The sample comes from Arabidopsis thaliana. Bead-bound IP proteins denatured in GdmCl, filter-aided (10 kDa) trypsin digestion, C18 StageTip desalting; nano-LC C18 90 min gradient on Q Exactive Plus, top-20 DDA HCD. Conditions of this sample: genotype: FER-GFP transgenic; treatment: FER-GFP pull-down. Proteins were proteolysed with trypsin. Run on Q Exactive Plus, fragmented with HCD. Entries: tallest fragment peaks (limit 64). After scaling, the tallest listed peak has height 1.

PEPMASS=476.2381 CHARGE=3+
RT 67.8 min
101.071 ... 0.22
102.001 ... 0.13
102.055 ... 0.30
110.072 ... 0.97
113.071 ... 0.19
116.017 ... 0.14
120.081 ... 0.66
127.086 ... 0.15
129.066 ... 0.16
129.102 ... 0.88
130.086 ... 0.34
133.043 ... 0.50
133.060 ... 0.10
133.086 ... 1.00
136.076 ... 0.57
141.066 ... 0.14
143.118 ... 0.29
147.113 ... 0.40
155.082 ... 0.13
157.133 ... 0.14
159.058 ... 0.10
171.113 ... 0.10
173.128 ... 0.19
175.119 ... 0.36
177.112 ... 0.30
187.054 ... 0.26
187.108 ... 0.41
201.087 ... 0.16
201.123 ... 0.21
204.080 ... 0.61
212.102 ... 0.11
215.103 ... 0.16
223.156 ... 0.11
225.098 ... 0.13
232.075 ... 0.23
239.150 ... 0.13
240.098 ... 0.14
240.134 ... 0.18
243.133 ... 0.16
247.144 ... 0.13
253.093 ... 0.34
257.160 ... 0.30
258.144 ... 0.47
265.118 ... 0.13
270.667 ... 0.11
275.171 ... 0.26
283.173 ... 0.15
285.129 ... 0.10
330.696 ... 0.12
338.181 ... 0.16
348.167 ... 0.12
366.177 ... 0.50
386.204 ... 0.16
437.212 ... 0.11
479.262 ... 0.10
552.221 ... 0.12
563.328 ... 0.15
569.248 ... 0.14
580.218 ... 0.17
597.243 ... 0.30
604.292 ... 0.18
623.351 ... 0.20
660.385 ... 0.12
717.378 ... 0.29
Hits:
1. C(cam)AIDHILEAEQK, 99%
Bond coverage: 6 of 11
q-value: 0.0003
Measured neutral mass: 1425.692 Da
Order taken from the database: C1-A2, I3-H5, E8-E10
Peak identities: {"147.113": "y1 +K", "275.171": "y2 +Q", "604.292": "y5 +EAE", "717.378": "y6 +L", "232.075": "b2 +C(cam)A", "597.243": "b5 +IDH", "129.102": "y1-H2O", "130.086": "y1-NH3", "257.160": "y2-H2O", "258.144": "y2-NH3", "386.204": "y3-H2O", "133.043": "a1", "204.080": "a2", "569.248": "a5", "366.177": "internal-IDH", "437.212": "internal-AIDH", "479.262": "internal-IDHI", "101.071": "imm. Q", "102.055": "imm. E", "110.072": "imm. H"}